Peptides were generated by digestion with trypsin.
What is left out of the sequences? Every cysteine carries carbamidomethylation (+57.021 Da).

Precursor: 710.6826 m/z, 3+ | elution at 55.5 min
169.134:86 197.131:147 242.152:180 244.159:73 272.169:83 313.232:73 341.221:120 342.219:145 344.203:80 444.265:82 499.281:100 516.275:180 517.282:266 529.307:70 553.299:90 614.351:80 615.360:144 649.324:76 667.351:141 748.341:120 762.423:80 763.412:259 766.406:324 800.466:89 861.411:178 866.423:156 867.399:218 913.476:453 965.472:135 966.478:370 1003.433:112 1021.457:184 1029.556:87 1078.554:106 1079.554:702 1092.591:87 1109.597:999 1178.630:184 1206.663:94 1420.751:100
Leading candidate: TGIQTSCLCPVFVNTGFTK
P(correct): 90%
Chemical formula: C93H148N24O29S2; Calculated monoisotopic mass: 2129.0285 Da; Error: -1.2 ppm; Backbone bonds with an ion: 8 of 18; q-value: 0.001
Labelled peaks:
1109.597	y10
913.476	y8
766.406	y7
1021.457	b9
242.152	int. IQ
861.411	b8
197.131	int. PV
667.351	y6
748.341	b7
1003.433	b9-H2O
553.299	y5
1092.591	y10-NH3
169.134	int. PV-CO
272.169	b3
344.203	int. PVF
649.324	y6-H2O
244.159	a3